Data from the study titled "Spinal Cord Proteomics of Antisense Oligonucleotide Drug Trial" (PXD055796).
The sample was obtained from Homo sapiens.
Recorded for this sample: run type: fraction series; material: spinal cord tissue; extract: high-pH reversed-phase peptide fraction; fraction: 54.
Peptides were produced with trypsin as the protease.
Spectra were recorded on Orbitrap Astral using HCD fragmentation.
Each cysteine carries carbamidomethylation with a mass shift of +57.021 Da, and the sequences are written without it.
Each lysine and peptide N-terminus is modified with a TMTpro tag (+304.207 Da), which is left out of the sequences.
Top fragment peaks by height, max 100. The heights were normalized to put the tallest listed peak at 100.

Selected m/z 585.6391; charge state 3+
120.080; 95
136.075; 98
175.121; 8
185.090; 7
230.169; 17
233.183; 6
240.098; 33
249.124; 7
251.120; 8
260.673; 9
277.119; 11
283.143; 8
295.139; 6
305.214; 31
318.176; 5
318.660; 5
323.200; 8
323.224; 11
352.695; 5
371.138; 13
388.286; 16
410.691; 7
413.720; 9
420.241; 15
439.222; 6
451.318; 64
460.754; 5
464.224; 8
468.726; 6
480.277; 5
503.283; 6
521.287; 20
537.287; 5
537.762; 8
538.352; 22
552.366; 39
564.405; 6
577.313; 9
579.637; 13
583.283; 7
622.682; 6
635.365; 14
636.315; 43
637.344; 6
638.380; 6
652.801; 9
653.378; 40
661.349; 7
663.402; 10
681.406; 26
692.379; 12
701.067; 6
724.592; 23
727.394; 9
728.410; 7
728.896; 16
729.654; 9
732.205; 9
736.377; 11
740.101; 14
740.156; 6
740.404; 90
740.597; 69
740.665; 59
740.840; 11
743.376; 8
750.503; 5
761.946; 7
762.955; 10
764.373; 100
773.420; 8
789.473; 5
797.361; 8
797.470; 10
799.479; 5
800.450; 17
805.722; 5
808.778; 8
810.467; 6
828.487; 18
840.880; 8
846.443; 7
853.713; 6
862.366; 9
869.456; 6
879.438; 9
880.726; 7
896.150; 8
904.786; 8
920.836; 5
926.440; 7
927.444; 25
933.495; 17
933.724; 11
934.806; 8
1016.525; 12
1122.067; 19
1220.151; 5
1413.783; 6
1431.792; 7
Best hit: DTDQYFETK
Confidence in the match: very strong, 99%
Formula: C66[13C]14H121N13[15N]4O26; Calculated mass: 1753.9020 Da; Share of listed intensity explained: 38%; Cleavages seen: 8 of 8; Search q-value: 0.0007; Organism: Homo sapiens; Measured neutral mass: 1753.895 Da
Fragment matches: 451.32 is y1 | 552.37 is y2 | 681.41 is y3 | 420.24 is b1 | 521.29 is b2 | 636.32 is b3 | 764.37 is b4 | 927.44 is b5 | 663.40 is y3-H2O | 810.47 is y4-H2O | 503.28 is b2-H2O | 736.38 is a4 | 579.64 is parent-H2O+++ | 120.08 is immonium F | 136.08 is immonium Y | 305.21 is tag ion